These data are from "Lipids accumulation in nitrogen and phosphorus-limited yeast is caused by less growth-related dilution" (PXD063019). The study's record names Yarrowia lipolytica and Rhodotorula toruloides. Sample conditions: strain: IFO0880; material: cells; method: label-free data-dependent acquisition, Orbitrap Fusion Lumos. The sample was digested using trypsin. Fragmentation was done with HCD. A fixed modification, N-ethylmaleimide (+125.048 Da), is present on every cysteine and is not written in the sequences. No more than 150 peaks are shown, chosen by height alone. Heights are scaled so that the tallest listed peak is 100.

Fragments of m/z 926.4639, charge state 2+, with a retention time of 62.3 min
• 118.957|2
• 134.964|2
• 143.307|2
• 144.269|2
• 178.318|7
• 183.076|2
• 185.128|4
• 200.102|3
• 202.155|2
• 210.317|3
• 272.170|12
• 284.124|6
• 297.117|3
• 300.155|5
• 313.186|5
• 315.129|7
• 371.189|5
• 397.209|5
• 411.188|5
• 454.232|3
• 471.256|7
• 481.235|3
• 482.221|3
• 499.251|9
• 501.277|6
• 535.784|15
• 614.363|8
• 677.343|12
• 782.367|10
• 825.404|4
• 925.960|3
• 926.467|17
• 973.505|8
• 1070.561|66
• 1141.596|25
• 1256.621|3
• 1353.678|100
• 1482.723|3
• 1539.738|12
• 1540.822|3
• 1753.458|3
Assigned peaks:
  272.17 y2 +PR
  501.28 y4 +TQ
  614.36 y5 +I
  973.51 y8 +PFD
  1070.56 y9 +P
  535.78 y9^2
  1141.60 y10 +A
  1256.62 y11 +D
  1353.68 y12 +P
  677.34 y12^2
  1482.72 y13 +E
  1539.74 y14 +G
  185.13 b2 +LA
  313.19 b3 +Q
  499.25 b5 +GE
  782.37 b8 +PDA
  825.40 y15-18^2
  481.24 b5-18
  482.22 b5-17
  471.26 a5
  926.47 p^2
  200.10 int AQ
  284.12 int GEP
  297.12 int QGE-18
  315.13 int QGE
Proposed peptide: LAQGEPDAPPFDITQPR (confidence 0.99)
Chemical formula: C82H126N22O27
Calculated mass: 1850.9163 Da
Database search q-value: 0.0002
Measured neutral mass: 1850.913 Da
Order not fixed by the main ion series: L1-A2, P10-D12, T14-Q15, P16-R17